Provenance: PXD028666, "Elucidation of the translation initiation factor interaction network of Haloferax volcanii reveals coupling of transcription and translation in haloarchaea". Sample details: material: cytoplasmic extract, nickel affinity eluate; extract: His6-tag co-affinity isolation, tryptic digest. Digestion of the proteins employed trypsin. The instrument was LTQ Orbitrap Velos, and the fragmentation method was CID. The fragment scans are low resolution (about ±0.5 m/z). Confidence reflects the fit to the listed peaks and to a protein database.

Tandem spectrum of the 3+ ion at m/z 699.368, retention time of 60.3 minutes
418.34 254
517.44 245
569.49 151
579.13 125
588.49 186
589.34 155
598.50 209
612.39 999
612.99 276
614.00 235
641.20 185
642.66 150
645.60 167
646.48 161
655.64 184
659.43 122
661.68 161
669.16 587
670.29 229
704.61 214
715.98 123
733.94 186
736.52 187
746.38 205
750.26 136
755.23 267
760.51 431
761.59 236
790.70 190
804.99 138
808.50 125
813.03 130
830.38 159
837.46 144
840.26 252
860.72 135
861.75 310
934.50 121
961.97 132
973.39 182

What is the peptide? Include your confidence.
RAEEHITQEELATAVGVSR [good, 90%]

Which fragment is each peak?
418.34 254 y4
517.44 245 y5
569.49 151 unknown
579.13 125 unknown
588.49 186 y6
589.34 155 unknown
598.50 209 unknown
612.39 999 b10²⁺
612.99 276 unknown
614.00 235 unknown
641.20 185 unknown
642.66 150 unknown
645.60 167 unknown
646.48 161 unknown
655.64 184 unknown
659.43 122 unknown
661.68 161 unknown
669.16 587 b11²⁺
670.29 229 unknown
704.61 214 b12²⁺
715.98 123 unknown
733.94 186 unknown
736.52 187 b6
746.38 205 unknown
750.26 136 unknown
755.23 267 b13²⁺
760.51 431 y8
761.59 236 y8 iso1
790.70 190 b14²⁺
804.99 138 unknown
808.50 125 unknown
813.03 130 unknown
830.38 159 unknown
837.46 144 b7
840.26 252 b15²⁺
860.72 135 unknown
861.75 310 y16-H2O²⁺
934.50 121 unknown
961.97 132 unknown
973.39 182 unknown